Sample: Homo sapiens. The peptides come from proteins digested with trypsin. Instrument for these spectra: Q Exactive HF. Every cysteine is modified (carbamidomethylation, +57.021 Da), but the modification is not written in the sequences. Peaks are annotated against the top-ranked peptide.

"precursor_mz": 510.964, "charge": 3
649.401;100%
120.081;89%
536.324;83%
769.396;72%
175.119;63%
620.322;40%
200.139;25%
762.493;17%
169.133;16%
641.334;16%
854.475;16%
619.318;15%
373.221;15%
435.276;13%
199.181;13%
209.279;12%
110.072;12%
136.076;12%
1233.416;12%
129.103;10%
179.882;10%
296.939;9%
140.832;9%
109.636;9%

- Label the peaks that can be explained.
  m/z 175.12: y1+
m/z 435.28: y3+
m/z 536.32: y4+
m/z 649.40: y5+
m/z 762.49: y6+
m/z 641.33: b5+
m/z 769.40: b6+
m/z 200.14: a2+
m/z 120.08: F immonium

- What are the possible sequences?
  NIREQQILTLFR, almost certain